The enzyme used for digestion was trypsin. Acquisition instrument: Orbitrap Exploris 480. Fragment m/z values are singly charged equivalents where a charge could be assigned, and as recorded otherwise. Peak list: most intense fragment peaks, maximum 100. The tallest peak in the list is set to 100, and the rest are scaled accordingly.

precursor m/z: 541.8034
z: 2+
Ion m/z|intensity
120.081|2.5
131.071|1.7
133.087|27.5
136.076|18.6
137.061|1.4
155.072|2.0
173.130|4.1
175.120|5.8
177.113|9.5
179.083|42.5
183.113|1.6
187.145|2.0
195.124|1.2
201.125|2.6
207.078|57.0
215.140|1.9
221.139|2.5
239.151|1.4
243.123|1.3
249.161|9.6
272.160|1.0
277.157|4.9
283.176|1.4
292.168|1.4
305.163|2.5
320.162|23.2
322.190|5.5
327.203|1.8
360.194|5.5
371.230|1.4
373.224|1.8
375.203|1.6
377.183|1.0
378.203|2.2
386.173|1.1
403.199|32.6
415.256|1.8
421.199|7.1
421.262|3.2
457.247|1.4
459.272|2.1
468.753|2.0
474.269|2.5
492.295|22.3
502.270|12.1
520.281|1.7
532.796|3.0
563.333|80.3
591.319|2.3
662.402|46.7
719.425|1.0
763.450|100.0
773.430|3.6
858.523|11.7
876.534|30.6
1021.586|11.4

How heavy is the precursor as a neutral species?
1081.592 Da. Working: subtract the proton mass 1.00728 from the m/z, then multiply by 2.

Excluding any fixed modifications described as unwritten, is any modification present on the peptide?
Yes. To report: carbamylation on the N-terminus.

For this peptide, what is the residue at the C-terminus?
That is arginine (R).

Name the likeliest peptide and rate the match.
(carb)-YLTVAAVFR, 90%

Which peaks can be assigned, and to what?
763.450 y7, 563.333 y5, 207.078 b1, 662.402 y6, 179.083 a1, 403.199 b3-H2O, 876.534 y8, 320.162 b2, 492.295 y4, 136.076 imm(Y), 502.270 b4-H2O, 858.523 y8-H2O, 175.120 y1, 322.190 y2, 173.130 int TV-CO, 421.262 y3, 532.796 prec-H2O²⁺, 201.125 int TV, 305.163 y2-NH3, 120.081 imm(F), 591.319 b5, 187.145 int LT-CO, 215.140 int LT, 373.224 y7-H2O²⁺, 520.281 b4, 183.113 int TV-H2O, 292.168 a2, 272.160 int TVA

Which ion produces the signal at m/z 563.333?
Identity of m/z 563.333: y5 - the last 5 residues (AAVFR), charge 1+.